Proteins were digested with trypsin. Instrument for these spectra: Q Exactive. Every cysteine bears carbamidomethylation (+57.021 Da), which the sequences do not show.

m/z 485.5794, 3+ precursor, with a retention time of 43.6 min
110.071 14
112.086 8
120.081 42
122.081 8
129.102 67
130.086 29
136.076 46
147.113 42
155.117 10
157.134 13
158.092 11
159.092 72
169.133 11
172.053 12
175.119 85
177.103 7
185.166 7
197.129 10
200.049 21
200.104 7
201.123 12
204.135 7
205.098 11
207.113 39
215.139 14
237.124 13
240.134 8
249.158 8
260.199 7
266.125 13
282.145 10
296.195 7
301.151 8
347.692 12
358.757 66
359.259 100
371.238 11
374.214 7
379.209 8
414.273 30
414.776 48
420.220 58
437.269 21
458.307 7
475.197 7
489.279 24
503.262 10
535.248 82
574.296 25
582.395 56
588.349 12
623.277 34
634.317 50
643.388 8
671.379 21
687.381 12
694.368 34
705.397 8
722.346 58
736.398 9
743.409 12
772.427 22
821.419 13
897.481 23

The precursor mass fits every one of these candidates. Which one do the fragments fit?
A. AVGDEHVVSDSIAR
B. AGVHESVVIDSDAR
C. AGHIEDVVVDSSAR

AGHIEDVVVDSSAR, candidate C. b and y ion matches: 1 for A, 1 for B and 9 for C.

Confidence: very high
What each peak is: 175.119 y1, 535.248 y5, 420.220 y4, 722.346 b7, 634.317 y6, 623.277 b6, 110.071 imm H, 821.419 b8, 266.125 b3, 158.092 y1-NH3, 112.086 imm R-NH3, 379.209 b4